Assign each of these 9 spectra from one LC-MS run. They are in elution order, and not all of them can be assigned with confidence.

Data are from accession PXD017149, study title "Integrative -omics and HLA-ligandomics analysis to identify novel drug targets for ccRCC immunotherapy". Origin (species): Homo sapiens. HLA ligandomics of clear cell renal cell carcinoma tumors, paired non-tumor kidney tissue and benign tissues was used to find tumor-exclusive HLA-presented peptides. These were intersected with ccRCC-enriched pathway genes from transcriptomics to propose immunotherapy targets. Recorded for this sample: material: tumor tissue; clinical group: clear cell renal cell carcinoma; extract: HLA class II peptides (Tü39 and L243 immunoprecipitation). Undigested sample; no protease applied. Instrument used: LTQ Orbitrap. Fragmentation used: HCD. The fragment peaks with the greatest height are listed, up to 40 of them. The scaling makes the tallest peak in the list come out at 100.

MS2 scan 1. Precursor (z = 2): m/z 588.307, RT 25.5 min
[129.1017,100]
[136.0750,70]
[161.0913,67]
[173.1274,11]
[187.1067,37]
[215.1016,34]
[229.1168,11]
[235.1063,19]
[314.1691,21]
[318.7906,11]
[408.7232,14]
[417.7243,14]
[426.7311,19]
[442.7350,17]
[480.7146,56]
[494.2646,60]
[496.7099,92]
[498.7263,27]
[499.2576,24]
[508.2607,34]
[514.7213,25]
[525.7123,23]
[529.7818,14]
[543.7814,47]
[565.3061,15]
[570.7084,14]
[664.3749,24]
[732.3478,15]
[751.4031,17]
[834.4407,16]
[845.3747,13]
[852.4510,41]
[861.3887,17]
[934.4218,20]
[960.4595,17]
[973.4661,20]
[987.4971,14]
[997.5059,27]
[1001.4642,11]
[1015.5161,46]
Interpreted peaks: nothing assigned
ID: no peptide assigned

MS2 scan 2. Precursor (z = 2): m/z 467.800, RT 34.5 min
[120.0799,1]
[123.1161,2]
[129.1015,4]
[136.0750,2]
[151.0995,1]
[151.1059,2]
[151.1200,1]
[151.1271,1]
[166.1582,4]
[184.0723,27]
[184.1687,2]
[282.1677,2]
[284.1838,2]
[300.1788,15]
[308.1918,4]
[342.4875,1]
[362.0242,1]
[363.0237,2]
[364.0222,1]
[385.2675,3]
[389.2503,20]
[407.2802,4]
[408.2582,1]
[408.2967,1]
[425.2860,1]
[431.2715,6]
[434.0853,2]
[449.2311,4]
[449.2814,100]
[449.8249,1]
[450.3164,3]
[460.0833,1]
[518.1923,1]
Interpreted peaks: nothing assigned
ID: unknown

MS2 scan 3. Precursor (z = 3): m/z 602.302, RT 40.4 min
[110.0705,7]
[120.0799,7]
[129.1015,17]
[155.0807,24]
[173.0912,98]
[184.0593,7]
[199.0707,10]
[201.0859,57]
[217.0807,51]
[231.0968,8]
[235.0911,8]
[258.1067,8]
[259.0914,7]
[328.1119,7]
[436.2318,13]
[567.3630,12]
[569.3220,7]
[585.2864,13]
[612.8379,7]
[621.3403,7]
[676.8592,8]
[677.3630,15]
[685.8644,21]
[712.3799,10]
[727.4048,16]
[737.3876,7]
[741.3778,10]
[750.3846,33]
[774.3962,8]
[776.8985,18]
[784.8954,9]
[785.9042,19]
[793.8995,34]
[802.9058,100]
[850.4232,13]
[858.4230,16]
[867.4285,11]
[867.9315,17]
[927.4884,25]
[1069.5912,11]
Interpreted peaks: 235.0911 y2 +ES | 774.3962 y14 2+ | 802.9058 y15 2+ +G | 867.4285 y16 2+ +E | 201.0859 b2 +AE | 258.1067 b3 +G | 927.4884 b9 | 785.9042 b15 2+ | 850.4232 b16 2+ +E | 217.0807 y2-H2O | 793.8995 y15-H2O 2+ | 858.4230 y16-H2O 2+ | 712.3799 b14-H2O 2+ | 776.8985 b15-H2O 2+ | 173.0912 a2 | 231.0968 internal-TE | 259.0914 internal-EE | 867.9315 y16 2+ M+1
ID: AEGSEIRLAKVDATEES
Match confidence: strong
PTMs: none; Molecular formula: C74H125N21O31; Monoisotopic mass: 1803.8850 Da; Intensity explained: 66%; Cleavages seen: 6 of 16; Protein: Protein disulfide-isomerase (P4HB, P07237)

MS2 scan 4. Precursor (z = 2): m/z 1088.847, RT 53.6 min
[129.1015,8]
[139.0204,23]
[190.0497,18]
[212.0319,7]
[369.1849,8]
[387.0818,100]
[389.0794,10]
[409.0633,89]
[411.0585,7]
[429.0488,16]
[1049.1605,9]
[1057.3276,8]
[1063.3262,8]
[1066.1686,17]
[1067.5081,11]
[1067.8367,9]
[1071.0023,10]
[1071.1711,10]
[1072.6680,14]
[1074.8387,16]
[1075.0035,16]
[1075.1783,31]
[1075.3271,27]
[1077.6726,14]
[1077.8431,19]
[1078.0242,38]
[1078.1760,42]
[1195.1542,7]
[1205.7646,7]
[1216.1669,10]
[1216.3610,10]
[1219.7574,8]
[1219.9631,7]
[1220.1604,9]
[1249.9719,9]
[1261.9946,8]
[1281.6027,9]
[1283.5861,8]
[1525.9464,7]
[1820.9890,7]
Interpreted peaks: nothing assigned
ID: not identified

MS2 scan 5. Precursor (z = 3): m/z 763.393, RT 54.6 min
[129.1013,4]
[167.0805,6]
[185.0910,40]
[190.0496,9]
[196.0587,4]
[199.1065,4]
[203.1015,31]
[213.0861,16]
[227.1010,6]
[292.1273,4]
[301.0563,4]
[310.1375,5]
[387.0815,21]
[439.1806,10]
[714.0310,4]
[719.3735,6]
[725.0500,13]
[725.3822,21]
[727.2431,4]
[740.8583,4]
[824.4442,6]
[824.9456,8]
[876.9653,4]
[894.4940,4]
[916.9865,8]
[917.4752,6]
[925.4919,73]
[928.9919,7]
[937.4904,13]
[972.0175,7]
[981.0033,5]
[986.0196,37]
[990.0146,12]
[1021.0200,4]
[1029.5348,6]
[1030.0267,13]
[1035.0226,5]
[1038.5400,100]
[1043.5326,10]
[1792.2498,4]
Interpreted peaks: 203.1015 y2 +PS | 876.9653 y17 2+ | 925.4919 y18 2+ +P | 990.0146 y19 2+ +E | 1038.5400 y20 2+ +P | 725.0500 y21 3+ +P | 213.0861 b2 +DP | 310.1375 b3 +P | 439.1806 b4 +E | 1043.5326 b20 2+ | 916.9865 y18-NH3 2+ | 981.0033 y19-H2O 2+ | 1030.0267 y20-NH3 2+ | 292.1273 b3-H2O | 1035.0226 b20-NH3 2+ | 185.0910 a2 | 199.1065 internal-PE-CO | 227.1010 internal-PE | 725.3822 y21 3+ M+1 | 917.4752 y18-NH3 2+ M+1
ID: DPPEPGSPRISSLRPQGLSNPS
Match confidence: weak

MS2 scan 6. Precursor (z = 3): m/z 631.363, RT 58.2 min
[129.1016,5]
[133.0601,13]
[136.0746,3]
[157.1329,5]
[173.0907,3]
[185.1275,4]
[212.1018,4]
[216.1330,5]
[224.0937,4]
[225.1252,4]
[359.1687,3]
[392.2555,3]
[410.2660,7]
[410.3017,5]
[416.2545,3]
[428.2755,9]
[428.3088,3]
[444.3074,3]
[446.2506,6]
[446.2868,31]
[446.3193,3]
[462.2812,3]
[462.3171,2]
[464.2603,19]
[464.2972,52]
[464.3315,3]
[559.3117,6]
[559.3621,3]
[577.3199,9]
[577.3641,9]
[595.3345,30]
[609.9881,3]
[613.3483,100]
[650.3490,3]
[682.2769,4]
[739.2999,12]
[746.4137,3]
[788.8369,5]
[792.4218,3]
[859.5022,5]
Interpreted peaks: 173.0907 y2 +PG | 650.3490 y6 | 792.4218 y8 +AA | 129.1016 b2 2+ +KK | 746.4137 b6 | 859.5022 b7 +I | 613.3483 b11-NH3 2+ | 136.0746 imm. Y
ID: KKEVFNILQAAYVSKPG
Match confidence: moderate

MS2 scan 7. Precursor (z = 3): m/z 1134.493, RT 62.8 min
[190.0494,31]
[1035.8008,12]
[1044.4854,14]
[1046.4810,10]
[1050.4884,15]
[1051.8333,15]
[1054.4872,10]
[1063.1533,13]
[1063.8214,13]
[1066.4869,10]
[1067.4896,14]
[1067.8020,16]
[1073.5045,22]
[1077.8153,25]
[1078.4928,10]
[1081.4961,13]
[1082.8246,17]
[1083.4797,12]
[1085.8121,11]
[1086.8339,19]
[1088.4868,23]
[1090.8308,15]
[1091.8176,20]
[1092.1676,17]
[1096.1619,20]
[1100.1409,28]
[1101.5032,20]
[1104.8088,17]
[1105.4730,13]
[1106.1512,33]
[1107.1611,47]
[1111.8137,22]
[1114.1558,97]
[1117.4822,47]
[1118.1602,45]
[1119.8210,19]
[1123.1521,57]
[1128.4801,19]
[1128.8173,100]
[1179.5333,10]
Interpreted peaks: nothing assigned
ID: unidentified

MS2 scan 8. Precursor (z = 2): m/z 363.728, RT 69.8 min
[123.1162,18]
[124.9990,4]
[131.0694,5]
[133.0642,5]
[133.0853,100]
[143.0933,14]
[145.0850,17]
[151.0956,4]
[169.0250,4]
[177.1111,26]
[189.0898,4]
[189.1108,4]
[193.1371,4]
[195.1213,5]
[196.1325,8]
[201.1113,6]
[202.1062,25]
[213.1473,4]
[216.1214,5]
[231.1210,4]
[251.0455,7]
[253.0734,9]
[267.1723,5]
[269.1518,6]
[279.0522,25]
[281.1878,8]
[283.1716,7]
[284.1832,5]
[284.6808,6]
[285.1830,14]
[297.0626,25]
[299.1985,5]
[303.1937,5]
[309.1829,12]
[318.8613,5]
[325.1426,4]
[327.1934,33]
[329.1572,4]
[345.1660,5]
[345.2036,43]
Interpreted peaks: nothing assigned
ID: no confident match

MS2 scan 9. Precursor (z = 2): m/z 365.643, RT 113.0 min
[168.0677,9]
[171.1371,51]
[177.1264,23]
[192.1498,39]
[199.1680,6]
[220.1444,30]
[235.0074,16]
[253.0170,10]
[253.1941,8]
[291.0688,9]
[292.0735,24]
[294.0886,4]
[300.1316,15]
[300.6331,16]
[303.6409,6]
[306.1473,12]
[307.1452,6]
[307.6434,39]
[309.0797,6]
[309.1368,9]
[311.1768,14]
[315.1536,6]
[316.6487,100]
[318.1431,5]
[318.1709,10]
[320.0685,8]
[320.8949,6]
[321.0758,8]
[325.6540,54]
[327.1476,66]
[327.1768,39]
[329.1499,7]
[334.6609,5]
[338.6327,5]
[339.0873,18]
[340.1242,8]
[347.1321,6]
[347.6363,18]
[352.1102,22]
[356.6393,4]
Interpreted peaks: nothing assigned
ID: none found